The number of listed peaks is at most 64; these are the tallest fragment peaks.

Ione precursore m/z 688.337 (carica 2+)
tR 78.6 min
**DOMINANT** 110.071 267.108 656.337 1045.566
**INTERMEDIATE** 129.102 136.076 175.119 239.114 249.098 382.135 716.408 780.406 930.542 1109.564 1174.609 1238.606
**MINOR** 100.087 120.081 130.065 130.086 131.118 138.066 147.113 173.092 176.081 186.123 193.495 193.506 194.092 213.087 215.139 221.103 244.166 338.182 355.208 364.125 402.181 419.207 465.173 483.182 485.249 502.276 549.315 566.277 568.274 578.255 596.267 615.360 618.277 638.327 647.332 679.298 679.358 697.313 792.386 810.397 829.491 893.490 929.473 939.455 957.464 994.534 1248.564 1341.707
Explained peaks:
y1 175.119
y3 419.207
y4 566.277
y5 679.358
y6 780.406
y7 893.490
y8 994.534
y9 1109.564
y10 1238.606
b2 267.108
b3 382.135
b4 483.182
b5 596.267
b6 697.313
b7 810.397
b8 957.464
y3-CH4SO 355.208
y3-NH3 402.181
y4-CH4SO 502.276
y5-CH4SO 615.360
y6-CH4SO 716.408
y7-CH4SO 829.491
y8-CH4SO 930.542
y9-CH4SO 1045.566
y10-CH4SO 1174.609
b2-H2O 249.098
b3-H2O 364.125
b4-H2O 465.173
b5-H2O 578.255
b6-H2O 679.298
b7-H2O 792.386
b8-H2O 939.455
a2 239.114
a5 568.274
a8 929.473
parent-CH4SO²⁺ 656.337
internal TL 215.139
H immonium 110.071
F immonium 120.081
Putative peptide: HEDTLTLFPM(ox)R
Posterior probability: 0.99
Modified residues: oxidation on M10
Molecular formula: C60H94N16O19S
Monoisotopic mass: 1374.6602 Da
Bond coverage: 9 of 10
Protein's organism: Homo sapiens
Observed mass: 1374.659 Da
Residues whose order the peaks leave open: P9-M10

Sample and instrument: Derived from Homo sapiens. Recorded for this sample: extract: depleted plasma, basic reversed-phase peptide fraction; fraction: 8. Enzymatic digestion was performed using trypsin. Precursors were fragmented using HCD.